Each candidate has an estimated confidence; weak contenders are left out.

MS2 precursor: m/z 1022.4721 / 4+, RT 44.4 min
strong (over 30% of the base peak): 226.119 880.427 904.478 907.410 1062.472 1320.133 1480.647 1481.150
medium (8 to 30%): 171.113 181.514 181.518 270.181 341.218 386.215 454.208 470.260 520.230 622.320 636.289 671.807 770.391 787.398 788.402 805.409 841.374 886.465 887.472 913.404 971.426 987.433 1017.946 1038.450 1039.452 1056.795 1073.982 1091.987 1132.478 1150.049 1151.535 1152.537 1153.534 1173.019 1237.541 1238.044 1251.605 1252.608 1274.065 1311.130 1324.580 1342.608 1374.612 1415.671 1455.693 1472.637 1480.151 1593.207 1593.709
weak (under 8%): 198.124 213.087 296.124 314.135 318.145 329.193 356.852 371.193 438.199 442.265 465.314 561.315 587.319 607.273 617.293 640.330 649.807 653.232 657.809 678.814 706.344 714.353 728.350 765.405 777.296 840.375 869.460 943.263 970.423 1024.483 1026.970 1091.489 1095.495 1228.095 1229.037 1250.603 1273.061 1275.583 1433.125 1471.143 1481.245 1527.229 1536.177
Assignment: AVVAESTFVPQPDTTAEYELNGGC[Carbamidomethyl]HYVIMPC[Carbamidomethyl]TYGPGR, strong, 90%
Precursor mass error: -0.1 ppm | Backbone bonds with an ion: 12 of 36 | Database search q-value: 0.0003 | Protein: Calpain catalytic domain-containing protein (CHLRE_10g448850v5, A0A2K3DB06) | Protein positions: 834-870 | Species: Chlamydomonas reinhardtii | Observed mass: 4085.859 Da
Fragment ions: 171.113 -> b2; 270.181 -> b3; 296.124 -> internal PDT-H2O; 314.135 -> internal PDT; 318.145 -> internal YGP; 329.193 -> y3; 341.218 -> b4; 386.215 -> y4; 438.199 -> internal PQPD; 442.265 -> a5; 454.208 -> y8 2+; 470.260 -> b5; 617.293 -> y11-NH3 2+; 640.330 -> b7-H2O; 787.398 -> b8-H2O; 805.409 -> b8; 886.465 -> b9-H2O; 904.478 -> b9; 907.410 -> y8; 1017.946 -> y18-NH3 2+; 1038.450 -> y9; 1039.452 -> y9 13C; 1151.535 -> y10; 1152.537 -> y10 13C; 1153.534 -> y10 13C2; 1250.603 -> y11; 1471.143 -> y26-NH3 2+

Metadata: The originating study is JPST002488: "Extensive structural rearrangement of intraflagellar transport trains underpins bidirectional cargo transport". The sample derives from Chlamydomonas reinhardtii. Conditions of this sample: strain: CC-4422 (dhc1b-3, mt+); genotype: dhc1b-3 temperature-sensitive dynein-2 heavy chain mutant; material: cilia; treatment: 34 °C for 10 hours, in situ DSSO cross-linking; medium: Tris-acetate-phosphate (TAP); extract: DSSO cross-linked peptides, size exclusion chromatography fraction; fraction: SEC B2. Enzyme: trypsin. For these measurements the instrument was Orbitrap Eclipse.